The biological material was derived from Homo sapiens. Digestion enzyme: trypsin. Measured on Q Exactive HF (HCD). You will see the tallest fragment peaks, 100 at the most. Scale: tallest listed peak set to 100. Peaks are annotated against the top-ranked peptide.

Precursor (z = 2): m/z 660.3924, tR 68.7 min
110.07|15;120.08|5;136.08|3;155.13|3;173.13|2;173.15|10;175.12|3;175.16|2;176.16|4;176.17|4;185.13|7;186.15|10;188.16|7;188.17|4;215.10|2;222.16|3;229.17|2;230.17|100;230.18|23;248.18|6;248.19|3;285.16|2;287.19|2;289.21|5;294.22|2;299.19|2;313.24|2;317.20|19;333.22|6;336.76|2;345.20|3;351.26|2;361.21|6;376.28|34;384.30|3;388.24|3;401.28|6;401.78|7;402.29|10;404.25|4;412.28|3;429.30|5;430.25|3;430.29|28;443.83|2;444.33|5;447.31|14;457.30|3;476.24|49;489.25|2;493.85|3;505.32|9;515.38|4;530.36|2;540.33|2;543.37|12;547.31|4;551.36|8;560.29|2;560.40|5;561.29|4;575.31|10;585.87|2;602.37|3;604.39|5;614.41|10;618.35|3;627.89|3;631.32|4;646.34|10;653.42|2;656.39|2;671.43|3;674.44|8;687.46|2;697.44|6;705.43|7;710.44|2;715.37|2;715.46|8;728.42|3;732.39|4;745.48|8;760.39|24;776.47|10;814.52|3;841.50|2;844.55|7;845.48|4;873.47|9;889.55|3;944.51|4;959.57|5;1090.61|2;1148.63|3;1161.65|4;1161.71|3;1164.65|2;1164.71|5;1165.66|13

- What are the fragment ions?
  230.17 = intact tag | 285.16 = int. VAN | 333.22 = a1 | 361.21 = b1 | 376.28 = y1 | 429.30 = y2-H2O | 430.29 = y2-NH3 | 447.31 = y2 | 476.24 = b2 | 543.37 = y3-NH3 | 547.31 = a3 | 560.40 = y3 | 575.31 = b3 | 618.35 = a4 | 646.34 = b4 | 674.44 = y4 | 732.39 = a5 | 745.48 = y5 | 760.39 = b5 | 844.55 = y6 | 845.48 = a6 | 873.47 = b6 | 944.51 = b7 | 959.57 = y7

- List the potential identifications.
  (tmt)-MDVANLAK(tmt)
Confidence: confident, 99%
Looks chimeric with: (tmt)-SLIATVEK(tmt)/2 at m/z 659.92, with 505.32 = y2 | 604.39 = y3 | 614.41 = b4 | 705.43 = y4 | 715.46 = b5 | 776.47 = y5 | 814.52 = b6 | 889.55 = y6